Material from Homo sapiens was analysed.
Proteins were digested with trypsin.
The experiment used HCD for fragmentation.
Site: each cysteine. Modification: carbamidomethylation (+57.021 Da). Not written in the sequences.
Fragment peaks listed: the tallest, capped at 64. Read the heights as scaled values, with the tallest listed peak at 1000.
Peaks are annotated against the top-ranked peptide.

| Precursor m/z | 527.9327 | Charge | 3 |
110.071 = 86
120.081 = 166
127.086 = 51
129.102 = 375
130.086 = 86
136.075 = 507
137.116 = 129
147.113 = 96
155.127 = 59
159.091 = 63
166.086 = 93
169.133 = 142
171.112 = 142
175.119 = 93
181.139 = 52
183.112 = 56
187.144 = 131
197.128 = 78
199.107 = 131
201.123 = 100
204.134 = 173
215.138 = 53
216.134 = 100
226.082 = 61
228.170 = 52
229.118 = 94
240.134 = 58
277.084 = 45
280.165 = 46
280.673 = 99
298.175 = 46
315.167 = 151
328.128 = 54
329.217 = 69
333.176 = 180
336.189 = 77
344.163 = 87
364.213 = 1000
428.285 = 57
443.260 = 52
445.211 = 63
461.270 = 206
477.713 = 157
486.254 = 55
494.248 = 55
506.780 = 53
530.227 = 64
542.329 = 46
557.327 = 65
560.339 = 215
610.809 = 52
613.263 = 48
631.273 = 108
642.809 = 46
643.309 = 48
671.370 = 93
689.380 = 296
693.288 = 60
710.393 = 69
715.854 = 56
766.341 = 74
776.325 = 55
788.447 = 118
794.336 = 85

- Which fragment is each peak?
  136.075 Y immonium; 129.102 y1-H2O; 689.380 y6; 560.339 y5; 461.270 y4; 333.176 y3; 204.134 y2; 315.167 y3-H2O; 169.133 int PV-CO; 171.112 a2; 199.107 b2; 788.447 y7; 631.273 b6; 201.123 int VE-CO; 280.673 y5^2; 147.113 y1; 229.118 int VE; 671.370 y6-H2O; 344.163 int PVM(+15.99); 130.086 y1-NH3; 794.336 b7; 197.128 int PV; 336.189 y6-H2O^2; 766.341 a7; 530.227 int PVM(+15.99)EG; 445.211 b4; 693.288 int PVM(+15.99)EGY; 486.254 int EVKE; 776.325 b7-H2O; 494.248 y13^3; 610.809 y11-CH4SO^2; 228.170 int VK; 443.260 y4-H2O; 613.263 b6-H2O; 643.309 y11^2+i; 280.165 b3-H2O; 542.329 y5-H2O; 298.175 b3; 642.809 y11^2; 277.084 int M(+15.99)E

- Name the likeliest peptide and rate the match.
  {"TPVM(+15.99)EGYVEVKEGK": "99%"}